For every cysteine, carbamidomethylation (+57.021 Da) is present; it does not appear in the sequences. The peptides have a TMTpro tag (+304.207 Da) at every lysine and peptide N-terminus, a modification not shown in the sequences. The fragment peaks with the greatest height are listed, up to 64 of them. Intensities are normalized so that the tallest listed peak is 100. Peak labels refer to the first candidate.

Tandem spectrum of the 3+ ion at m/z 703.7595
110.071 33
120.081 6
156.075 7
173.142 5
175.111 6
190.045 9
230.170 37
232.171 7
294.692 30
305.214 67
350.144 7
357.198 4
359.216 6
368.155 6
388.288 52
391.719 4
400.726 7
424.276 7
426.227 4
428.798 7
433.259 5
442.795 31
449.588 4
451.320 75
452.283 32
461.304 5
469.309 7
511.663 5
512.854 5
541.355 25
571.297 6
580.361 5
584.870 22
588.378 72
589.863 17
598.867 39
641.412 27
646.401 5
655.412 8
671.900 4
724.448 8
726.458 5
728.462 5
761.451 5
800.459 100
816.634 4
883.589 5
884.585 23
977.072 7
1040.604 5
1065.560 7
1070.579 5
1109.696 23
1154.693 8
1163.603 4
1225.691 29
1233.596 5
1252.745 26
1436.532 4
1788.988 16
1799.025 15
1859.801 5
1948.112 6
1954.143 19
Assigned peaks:
451.320 y1 +K
588.378 y2 +H
294.692 y2^2
800.459 y4 +PD
1225.691 y8
452.283 b1 +F
884.585 b2 +K
442.795 b2^2
1109.696 b4 +PQ
598.867 b5^2 +S
655.412 b6^2 +L
761.451 b8^2 +PD
589.863 b5-H2O^2
646.401 b6-H2O^2
350.144 internal PDH
110.071 imm H
120.081 imm F
305.214 tag ion
Possible peptides:
1) FKPQSLPDHK - 99%
Elemental formula: C79[13C]21H160N18[15N]6O24; Precursor mass error: +0.1 ppm; Share of listed intensity explained: 57%; Bond coverage: 7 of 9; Organism: Homo sapiens

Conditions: Source species: Homo sapiens. Experimental condition: strain: HepaRG. The proteins had been digested by trypsin.